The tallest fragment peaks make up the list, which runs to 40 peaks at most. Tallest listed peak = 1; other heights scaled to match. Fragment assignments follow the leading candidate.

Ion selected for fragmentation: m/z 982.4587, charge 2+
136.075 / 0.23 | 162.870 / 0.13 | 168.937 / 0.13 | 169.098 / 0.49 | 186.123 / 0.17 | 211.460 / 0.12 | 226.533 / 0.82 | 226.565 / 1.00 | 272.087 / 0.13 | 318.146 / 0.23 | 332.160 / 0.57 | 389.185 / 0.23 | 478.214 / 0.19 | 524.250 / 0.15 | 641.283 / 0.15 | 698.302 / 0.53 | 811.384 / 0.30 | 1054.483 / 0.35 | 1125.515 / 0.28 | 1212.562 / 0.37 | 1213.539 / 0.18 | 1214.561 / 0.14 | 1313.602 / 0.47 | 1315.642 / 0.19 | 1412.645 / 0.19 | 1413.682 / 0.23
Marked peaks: 478.214 y4, 641.283 y5, 698.302 y6, 811.384 y7, 1054.483 y9, 1125.515 y10, 1212.562 y11, 1313.602 y12, 1412.645 y13, 318.146 b3, 389.185 b4, 169.098 int. PA, 332.160 int. YPA, 136.075 Y immonium
Interpretation: GYPAYVTSAGWLGYSDEK (almost certain)
Modifications: none
Calculated mass: 1962.9000 Da
Precursor mass error: +1.5 ppm
Matched intensity: 58%
Cleavages seen: 11 of 17
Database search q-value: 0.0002
Protein match: L-fuconate dehydratase (FOMPIDRAFT_1056027, S8DII5)
Protein positions: 183-200
Precursor neutral mass: 1962.903 Da

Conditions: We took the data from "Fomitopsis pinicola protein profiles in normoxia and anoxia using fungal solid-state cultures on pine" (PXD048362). The biological source of the sample is Fomitopsis pinicola. The protease here was trypsin. Acquisition was done on Orbitrap Exploris 480.